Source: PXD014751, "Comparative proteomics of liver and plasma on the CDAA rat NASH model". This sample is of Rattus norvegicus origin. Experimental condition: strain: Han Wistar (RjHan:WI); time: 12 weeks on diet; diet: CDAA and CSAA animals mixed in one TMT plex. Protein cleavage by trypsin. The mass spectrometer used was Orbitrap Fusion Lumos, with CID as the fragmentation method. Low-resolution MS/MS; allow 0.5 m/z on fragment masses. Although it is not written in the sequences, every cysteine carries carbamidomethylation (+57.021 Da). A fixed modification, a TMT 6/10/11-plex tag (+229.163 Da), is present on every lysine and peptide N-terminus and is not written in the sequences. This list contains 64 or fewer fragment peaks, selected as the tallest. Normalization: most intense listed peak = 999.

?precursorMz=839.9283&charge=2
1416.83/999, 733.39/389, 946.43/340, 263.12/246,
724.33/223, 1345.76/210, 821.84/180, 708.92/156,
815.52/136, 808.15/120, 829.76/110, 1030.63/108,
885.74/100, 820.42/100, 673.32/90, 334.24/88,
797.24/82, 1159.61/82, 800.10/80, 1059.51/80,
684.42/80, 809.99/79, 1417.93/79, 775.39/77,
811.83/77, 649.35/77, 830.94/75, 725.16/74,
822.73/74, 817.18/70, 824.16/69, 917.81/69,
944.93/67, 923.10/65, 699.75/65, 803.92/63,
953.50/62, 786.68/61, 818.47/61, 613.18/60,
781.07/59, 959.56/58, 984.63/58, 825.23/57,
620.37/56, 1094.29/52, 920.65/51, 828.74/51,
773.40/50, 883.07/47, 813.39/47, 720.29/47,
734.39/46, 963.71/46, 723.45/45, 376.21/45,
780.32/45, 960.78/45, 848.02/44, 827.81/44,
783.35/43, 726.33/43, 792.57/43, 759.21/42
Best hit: YNILPEAEGEAPF (confident)
PTMs: only the fixed ones
Calculated monoisotopic mass: 1677.8453 Da
Intensity explained: 46%
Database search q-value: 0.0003
Observed mass: 1677.842 Da
Peptide ends: one end was not made by the enzyme
Assignments:
1416.83/999 (b11), 733.39/389 (b4), 946.43/340 (y9), 263.12/246 (y2),
724.33/223 (unknown), 1345.76/210 (b10), 821.84/180 (unknown), 708.92/156 (unknown),
815.52/136 (unknown), 808.15/120 (unknown), 829.76/110 (unknown), 1030.63/108 (b7),
885.74/100 (unknown), 820.42/100 (unknown), 673.32/90 (unknown), 334.24/88 (y3),
797.24/82 (unknown), 1159.61/82 (b8), 800.10/80 (unknown), 1059.51/80 (y10),
684.42/80 (unknown), 809.99/79 (unknown), 1417.93/79 (b11 isotope), 775.39/77 (unknown),
811.83/77 (unknown), 649.35/77 (y6), 830.94/75 (unknown), 725.16/74 (unknown),
822.73/74 (unknown), 817.18/70 (unknown), 824.16/69 (unknown), 917.81/69 (unknown),
944.93/67 (unknown), 923.10/65 (unknown), 699.75/65 (unknown), 803.92/63 (unknown),
953.50/62 (unknown), 786.68/61 (unknown), 818.47/61 (unknown), 613.18/60 (unknown),
781.07/59 (unknown), 959.56/58 (b6), 984.63/58 (unknown), 825.23/57 (unknown),
620.37/56 (b3), 1094.29/52 (unknown), 920.65/51 (unknown), 828.74/51 (unknown),
773.40/50 (unknown), 883.07/47 (unknown), 813.39/47 (b5-17), 720.29/47 (y7),
734.39/46 (b4 isotope), 963.71/46 (unknown), 723.45/45 (unknown), 376.21/45 (unknown),
780.32/45 (unknown), 960.78/45 (unknown), 848.02/44 (unknown), 827.81/44 (unknown),
783.35/43 (unknown), 726.33/43 (unknown), 792.57/43 (unknown), 759.21/42 (unknown)